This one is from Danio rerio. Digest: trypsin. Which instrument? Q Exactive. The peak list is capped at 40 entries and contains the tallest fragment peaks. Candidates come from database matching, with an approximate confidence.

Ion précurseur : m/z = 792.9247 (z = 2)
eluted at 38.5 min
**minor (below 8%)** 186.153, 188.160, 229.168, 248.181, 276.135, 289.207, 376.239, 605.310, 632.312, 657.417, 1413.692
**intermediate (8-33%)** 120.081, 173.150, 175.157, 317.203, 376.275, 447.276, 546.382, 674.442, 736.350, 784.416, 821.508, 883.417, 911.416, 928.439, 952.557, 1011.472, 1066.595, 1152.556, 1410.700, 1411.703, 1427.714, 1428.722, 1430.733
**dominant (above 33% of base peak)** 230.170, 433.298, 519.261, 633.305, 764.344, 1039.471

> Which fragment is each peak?
376.275 (y1), 433.298 (y2), 546.382 (y3), 674.442 (y4), 821.508 (y5), 952.557 (y6), 1066.595 (y7), 317.203 (b1), 519.261 (b3), 633.305 (b4), 764.344 (b5), 911.416 (b6), 1039.471 (b7), 1152.556 (b8), 657.417 (y4-NH3), 289.207 (a1), 376.239 (a2), 605.310 (a4), 736.350 (a5), 883.417 (a6), 1011.472 (a7), 784.416 (precursor-NH3^2+), 276.135 (internal FQ), 120.081 (imm F), 230.170 (intact tag)

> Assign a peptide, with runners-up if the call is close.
{"[+229.1629]-SSDNMFQIGK[+229.1629]": "99%"}

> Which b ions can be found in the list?
b1, b3, b4, b5, b6, b7 and b8.